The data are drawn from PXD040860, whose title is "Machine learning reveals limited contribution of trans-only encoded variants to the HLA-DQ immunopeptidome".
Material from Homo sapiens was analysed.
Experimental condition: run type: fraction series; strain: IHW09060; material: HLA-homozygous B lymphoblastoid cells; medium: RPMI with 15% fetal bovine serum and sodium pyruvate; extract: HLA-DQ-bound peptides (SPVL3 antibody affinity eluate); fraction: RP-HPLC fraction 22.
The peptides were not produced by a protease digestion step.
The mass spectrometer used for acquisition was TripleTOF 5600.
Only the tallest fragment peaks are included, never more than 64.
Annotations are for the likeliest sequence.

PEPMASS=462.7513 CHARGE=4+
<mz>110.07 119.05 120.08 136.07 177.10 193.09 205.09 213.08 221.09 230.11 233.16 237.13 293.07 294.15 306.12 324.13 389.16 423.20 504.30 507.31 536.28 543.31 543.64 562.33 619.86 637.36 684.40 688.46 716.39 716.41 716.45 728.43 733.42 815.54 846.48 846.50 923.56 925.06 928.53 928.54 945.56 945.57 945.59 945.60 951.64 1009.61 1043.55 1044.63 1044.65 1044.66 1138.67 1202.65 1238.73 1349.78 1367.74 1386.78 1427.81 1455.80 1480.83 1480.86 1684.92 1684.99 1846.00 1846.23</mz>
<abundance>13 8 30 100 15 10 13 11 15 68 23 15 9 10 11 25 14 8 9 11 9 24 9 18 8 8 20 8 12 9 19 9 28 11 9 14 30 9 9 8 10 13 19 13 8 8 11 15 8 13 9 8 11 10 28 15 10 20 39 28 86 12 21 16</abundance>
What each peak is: 230.11 (y2 +PN), 733.42 (y6), 846.50 (y7 +I), 945.56 (y8 +V), 1044.63 (y9 +V), 1238.73 (y11 +GH), 619.86 (y11++), 1367.74 (y12 +E), 684.40 (y12++), 1480.83 (y13 +I), 543.31 (y14+++ +F), 1684.92 (y15 +G), 562.33 (y15+++), 221.09 (b2 +YG), 213.08 (y2-NH3), 716.39 (y6-NH3), 928.53 (y8-NH3), 1349.78 (y12-H2O), 193.09 (a2), 177.10 (internal GF-CO), 205.09 (internal GF), 237.13 (internal HV), 294.15 (internal GHV), 306.12 (internal EGH-H2O), 324.13 (internal EGH), 423.20 (internal EGHV), 504.30 (internal PRIH), 110.07 (imm. H), 120.08 (imm. F), 136.07 (imm. Y), 543.64 (y14+++ 13C)
Proposed peptide: YGFIEGHVVIPRIHPN
Conf.: secure
Theoretical neutral mass: 1846.9842 Da
Matched intensity: 62%
Backbone bonds with an ion: 10 of 15
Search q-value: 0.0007
Source protein: CD44 antigen (CD44, P16070)
Protein's organism: Homo sapiens
Measured neutral mass: 1846.976 Da
Stretches of unproven order: G6-H7, P11-H14, P15-N16